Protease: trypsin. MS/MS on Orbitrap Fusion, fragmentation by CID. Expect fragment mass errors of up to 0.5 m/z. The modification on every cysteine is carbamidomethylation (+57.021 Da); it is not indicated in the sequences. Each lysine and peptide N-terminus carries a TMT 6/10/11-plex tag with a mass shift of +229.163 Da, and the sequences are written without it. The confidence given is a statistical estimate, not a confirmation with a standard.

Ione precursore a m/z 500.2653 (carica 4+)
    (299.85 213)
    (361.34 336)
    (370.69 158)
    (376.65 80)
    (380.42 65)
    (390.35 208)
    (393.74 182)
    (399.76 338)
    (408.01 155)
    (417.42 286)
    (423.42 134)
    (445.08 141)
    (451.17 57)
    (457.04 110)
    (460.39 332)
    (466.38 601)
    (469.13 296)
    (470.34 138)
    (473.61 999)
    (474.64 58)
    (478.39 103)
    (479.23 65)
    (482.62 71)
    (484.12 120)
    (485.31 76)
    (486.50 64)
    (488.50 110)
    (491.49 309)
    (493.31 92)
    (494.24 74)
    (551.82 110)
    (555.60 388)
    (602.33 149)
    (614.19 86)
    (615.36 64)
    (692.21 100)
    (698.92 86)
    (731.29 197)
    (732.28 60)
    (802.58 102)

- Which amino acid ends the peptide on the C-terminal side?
  R (arginine).

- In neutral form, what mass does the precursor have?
  1997.032 Da [(m/z − 1.00728) × 4].

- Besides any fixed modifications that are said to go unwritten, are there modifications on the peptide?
  No, there is none to report.

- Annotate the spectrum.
  466.38 (b10^3 or b2-17); 555.60 (b7^2); 399.76 (b8^3); 299.85 (b3^2); 390.35 (y3); 731.29 (y6); 370.69 (b7^3); 602.33 (y5); 423.42 (b9^3); 802.58 (y7); 698.92 (b10^2); 732.28 (y6 13C)

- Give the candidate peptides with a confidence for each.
  1. RPDSTWHSAEVIQSR | 99%

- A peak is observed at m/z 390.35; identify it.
  The peak at m/z 390.35 is y3: the last 3 residues (QSR), charge 1+.

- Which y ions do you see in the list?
  y3, y5, y6 and y7.

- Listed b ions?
  b3, b7, b8, b9 and b10.